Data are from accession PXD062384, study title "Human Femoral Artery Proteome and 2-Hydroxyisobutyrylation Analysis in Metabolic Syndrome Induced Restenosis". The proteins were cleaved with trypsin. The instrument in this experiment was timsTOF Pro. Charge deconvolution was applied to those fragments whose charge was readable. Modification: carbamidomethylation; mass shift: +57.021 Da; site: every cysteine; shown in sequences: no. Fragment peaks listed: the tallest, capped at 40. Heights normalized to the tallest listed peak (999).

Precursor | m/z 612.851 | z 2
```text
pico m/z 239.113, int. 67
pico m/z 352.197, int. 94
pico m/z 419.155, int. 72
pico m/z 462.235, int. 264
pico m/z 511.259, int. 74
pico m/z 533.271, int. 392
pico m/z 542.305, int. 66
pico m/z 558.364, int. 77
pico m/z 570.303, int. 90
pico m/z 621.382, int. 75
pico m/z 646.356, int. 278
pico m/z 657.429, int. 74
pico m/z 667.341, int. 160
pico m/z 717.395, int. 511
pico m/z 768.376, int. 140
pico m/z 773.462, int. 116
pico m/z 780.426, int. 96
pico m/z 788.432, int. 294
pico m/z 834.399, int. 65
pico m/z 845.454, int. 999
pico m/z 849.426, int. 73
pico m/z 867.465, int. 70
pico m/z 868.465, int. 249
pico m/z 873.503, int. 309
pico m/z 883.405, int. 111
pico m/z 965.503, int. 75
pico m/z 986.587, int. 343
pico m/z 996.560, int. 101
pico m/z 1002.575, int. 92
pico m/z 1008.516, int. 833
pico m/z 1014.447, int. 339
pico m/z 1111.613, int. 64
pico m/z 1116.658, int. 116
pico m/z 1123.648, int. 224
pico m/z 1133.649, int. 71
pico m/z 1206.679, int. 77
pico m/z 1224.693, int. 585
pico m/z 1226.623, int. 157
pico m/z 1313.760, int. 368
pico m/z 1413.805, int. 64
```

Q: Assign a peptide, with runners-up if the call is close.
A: {"THIDTVINALK": "99%"}

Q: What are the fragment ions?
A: 239.113 b2, 352.197 b3, 558.364 y5, 657.429 y6, 667.341 b6, 780.426 b7, 873.503 y8, 965.503 b9, 986.587 y9, 1123.648 y10, 1224.693 p

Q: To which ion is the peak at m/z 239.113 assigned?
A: m/z 239.113 represents b2, namely the first 2 residues (TH), charge 1+.

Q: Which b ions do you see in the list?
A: b2, b3, b6, b7 and b9.

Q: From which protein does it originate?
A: AP-2 complex subunit alpha-1 (AP2A1, O95782), residues 368 to 378.

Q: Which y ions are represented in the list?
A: y5, y6, y8, y9 and y10.